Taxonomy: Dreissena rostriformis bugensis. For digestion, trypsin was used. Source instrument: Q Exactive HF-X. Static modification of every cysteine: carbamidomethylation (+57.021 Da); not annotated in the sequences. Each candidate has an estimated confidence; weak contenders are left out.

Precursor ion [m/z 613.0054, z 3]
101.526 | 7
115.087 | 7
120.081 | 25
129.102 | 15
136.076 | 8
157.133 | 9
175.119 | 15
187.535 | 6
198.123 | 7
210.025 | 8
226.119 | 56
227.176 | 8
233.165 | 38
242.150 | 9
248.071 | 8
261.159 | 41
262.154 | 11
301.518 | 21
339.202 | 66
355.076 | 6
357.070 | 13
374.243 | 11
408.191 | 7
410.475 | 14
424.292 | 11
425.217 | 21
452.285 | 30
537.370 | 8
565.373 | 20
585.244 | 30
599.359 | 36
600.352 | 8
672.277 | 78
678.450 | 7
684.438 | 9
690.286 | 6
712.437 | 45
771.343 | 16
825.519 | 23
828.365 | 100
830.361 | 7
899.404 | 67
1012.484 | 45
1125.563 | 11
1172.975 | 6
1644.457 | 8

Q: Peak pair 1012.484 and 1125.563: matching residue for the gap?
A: The two peaks differ by 113.079; this matches leucine or isoleucine (L/I), residue mass 113.084.

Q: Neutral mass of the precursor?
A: That works out to 1835.994 Da: (m/z − 1.00728) × 3.

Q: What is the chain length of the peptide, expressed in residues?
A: 16 amino acid residues.

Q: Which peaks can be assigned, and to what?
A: {"120.081": "imm F", "136.076": "imm Y", "175.119": "y1", "198.123": "int. PQ-CO", "226.119": "int. PQ", "227.176": "int. II", "233.165": "a2", "242.150": "int. QI", "248.071": "int. SC", "261.159": "b2", "262.154": "y2", "339.202": "int. LPQ", "374.243": "b3", "408.191": "y3-NH3", "425.217": "y3", "452.285": "int. LPQI", "565.373": "int. PQIII", "585.244": "y4", "599.359": "b5", "672.277": "y5", "712.437": "b6", "771.343": "y6", "825.519": "b7", "828.365": "y7", "899.404": "y8", "1012.484": "y9", "1125.563": "y10"}

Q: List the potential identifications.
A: LFLPQIIIAGVSCYSR
Assignment confidence: 0.99

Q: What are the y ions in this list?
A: y1, y2, y3, y4, y5, y6, y7, y8, y9 and y10.